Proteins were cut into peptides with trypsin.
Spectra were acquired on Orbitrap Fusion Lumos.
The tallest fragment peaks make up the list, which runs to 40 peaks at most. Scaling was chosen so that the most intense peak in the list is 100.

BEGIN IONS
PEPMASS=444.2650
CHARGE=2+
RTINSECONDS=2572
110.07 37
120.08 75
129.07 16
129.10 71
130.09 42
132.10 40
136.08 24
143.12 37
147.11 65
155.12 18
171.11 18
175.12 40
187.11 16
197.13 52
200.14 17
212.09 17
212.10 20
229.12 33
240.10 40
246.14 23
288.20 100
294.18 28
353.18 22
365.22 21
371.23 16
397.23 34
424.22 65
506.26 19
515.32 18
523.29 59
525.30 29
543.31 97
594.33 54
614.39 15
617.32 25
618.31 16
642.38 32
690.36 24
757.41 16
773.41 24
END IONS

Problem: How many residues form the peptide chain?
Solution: 8 residues in total.

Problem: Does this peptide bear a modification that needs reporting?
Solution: No, nothing to report.

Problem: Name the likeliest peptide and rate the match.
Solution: KLETAVNL (high, 98%)

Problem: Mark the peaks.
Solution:
132.10,y1
229.12,y2-NH3
246.14,y2
371.23,b3
515.32,a5
525.30,b5-H2O
543.31,b5
614.39,a6
642.38,b6

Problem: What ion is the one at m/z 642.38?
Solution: The ion b6 gives the peak at m/z 642.38; it corresponds to the first 6 residues (KLETAV), charge 1+.